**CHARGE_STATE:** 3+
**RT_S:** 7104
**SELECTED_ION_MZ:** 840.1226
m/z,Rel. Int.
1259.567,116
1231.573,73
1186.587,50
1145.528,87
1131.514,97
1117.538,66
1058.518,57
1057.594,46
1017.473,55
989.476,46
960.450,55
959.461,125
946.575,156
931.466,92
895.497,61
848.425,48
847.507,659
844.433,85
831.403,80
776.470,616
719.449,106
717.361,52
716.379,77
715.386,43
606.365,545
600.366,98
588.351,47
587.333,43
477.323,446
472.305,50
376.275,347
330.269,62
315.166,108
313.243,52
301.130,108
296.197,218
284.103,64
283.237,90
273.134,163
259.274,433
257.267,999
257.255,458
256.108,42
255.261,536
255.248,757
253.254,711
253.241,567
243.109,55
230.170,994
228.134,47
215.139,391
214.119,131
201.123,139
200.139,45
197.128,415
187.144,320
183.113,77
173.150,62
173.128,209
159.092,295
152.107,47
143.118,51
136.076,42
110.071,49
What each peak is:
376.275	y1
477.323	y2
606.365	y3
719.449	y4
776.470	y5
847.507	y6
946.575	y7
895.497	y12²⁺
215.139	b2
588.351	y3-H2O
197.128	b2-H2O
296.197	b3-H2O
187.144	a2
228.134	int. VAG
315.166	int. TVN
587.333	int. DK(tmt)N
600.366	int. K(tmt)NQ
716.379	int. EDK(tmt)N
717.361	int. DEDK(tmt)
159.092	imm. W
230.170	whole tag
Top hit: LTVNWDEDK(tmt)NQVAGIETK(tmt)
Chance of being right: 0.99
Molecular formula: C105[13C]8H182N26[15N]2O36 | Bond coverage: 9 of 17 | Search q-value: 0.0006 | From protein: VWFD domain-containing protein (MGAL_10B075027, A0A8B6DL53) | Residues: 302-319 | Taxon: Mytilus galloprovincialis | Residues the ladder does not order: L1-T2, V3-D6, E7-Q11

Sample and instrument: The sample was obtained from Mytilus galloprovincialis. Recorded for this sample: material: oocytes; multiplexed conditions: seawater control, DMSO 1.5 M, ethylene glycol 1.5 M, each cryoprotectant with flash freezing or monitored slow freezing; fraction: 3. Digestion enzyme: trypsin. Instrument for these spectra: LTQ Orbitrap Elite.